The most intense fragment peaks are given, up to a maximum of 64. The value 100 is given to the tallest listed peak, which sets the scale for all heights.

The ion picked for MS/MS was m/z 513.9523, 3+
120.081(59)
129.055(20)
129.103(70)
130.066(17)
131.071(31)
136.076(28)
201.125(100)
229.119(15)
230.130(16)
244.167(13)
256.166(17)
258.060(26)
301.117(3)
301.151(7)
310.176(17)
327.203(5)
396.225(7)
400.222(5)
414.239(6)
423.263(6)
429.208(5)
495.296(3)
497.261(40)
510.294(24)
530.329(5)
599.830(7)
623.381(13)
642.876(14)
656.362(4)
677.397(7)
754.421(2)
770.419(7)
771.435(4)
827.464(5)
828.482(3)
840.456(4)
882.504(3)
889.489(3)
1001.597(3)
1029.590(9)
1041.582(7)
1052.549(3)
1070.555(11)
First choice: DIIKNEGFLSLYK
Reliability: 99%
PTMs: none
Calculated monoisotopic mass: 1538.8344 Da
Explained intensity: 59%
Source protein: Dicarboxylate/tricarboxylate carrier (PF3D7_0823900, Q8IB73)
Protein's organism: Plasmodium falciparum
Assignments: 120.081 F immonium | 129.103 y1-H2O | 136.076 Y immonium | 201.125 a2 | 229.119 b2 | 301.117 internal-NEG | 310.176 y2 | 400.222 y10+++ | 414.239 y7++ | 423.263 y3 | 429.208 internal-KNEG | 510.294 y4 | 599.830 y10++ | 623.381 y5 | 656.362 y11++ | 770.419 b7 | 827.464 y7 | 1052.549 y9-H2O | 1070.555 y9

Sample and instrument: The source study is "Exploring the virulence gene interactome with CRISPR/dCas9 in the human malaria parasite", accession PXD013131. Material from Plasmodium falciparum 3D7 was analysed. Experimental condition: strain: 3D7. The peptides result from digestion with trypsin. Fragment spectra were generated by HCD and measured on Q Exactive HF-X.